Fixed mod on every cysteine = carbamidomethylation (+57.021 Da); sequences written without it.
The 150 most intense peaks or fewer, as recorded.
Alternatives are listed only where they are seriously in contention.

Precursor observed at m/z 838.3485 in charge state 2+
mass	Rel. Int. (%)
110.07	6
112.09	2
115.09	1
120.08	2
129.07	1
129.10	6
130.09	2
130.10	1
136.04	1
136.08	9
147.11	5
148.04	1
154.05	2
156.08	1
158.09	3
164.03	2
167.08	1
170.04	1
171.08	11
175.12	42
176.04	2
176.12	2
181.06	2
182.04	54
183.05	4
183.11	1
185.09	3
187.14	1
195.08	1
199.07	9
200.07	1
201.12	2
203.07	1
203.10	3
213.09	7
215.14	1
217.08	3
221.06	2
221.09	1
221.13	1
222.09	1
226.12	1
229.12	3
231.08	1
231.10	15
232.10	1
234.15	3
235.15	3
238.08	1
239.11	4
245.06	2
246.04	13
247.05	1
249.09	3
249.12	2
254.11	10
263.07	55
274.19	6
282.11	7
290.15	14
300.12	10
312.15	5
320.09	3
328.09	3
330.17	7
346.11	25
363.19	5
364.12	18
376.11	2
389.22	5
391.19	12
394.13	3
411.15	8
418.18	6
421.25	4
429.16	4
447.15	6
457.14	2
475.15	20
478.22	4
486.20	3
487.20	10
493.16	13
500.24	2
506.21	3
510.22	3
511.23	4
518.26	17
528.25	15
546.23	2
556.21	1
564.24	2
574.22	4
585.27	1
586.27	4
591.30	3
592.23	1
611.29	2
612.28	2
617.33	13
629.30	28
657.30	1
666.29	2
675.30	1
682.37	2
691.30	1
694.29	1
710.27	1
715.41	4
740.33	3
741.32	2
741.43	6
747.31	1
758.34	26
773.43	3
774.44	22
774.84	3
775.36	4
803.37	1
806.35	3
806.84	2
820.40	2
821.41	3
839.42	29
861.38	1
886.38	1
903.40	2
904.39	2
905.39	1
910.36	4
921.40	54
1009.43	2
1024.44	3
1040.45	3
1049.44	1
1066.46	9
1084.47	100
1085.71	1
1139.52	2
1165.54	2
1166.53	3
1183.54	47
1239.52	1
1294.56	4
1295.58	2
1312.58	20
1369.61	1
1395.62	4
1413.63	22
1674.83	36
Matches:
1) DM(+15.99)TEVYYETHTDR, 0.99
Formula: C70H102N18O28S
Calculated mass: 1674.6832 Da
Mass error: -0.4 ppm
Intensity explained: 60%
Bond coverage: 11 of 12
Residues the ladder does not order: D1-M2
Labelled peaks: [(175.12, "y1"), (290.15, "y2"), (391.19, "y3"), (528.25, "y4"), (629.30, "y5"), (758.34, "y6"), (921.40, "y7"), (1084.47, "y8"), (1183.54, "y9"), (1312.58, "y10"), (1413.63, "y11"), (263.07, "b2"), (364.12, "b3"), (493.16, "b4"), (592.23, "b5"), (158.09, "y1-NH3"), (511.23, "y4-NH3"), (611.29, "y5-H2O"), (612.28, "y5-NH3"), (740.33, "y6-H2O"), (741.32, "y6-NH3"), (903.40, "y7-H2O"), (1066.46, "y8-H2O"), (1165.54, "y9-H2O"), (1294.56, "y10-H2O"), (1395.62, "y11-H2O"), (199.07, "b2-CH4SO"), (245.06, "b2-H2O"), (300.12, "b3-CH4SO"), (346.11, "b3-H2O"), (429.16, "b4-CH4SO"), (475.15, "b4-H2O"), (574.22, "b5-H2O"), (691.30, "b6-CH4SO"), (806.35, "parent-CH4SO^2"), (201.12, "EV-CO internal"), (203.10, "TE-CO internal"), (213.09, "TE-H2O internal"), (217.08, "TD internal"), (221.09, "M(+15.99)T-CO internal"), (229.12, "EV internal"), (231.10, "TE internal"), (239.11, "TH internal"), (249.09, "M(+15.99)T internal"), (110.07, "immonium H"), (112.09, "immonium R-NH3"), (136.08, "immonium Y"), (176.12, "y1 13C"), (200.07, "b2-CH4SO 13C"), (232.10, "TE internal 13C")]

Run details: The study covers Spodoptera frugiperda and Trichoplusia ni. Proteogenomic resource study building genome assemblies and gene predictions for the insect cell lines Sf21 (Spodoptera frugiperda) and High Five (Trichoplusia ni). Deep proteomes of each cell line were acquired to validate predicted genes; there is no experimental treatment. Experimental condition: strain: Sf21; material: cells; extract: tryptic peptides, high pH reversed-phase prefractionated; method: MaxQuant Andromeda peak list, HCD FTMS. The enzyme used for digestion was trypsin. Charge deconvolution was applied to those fragments whose charge was readable.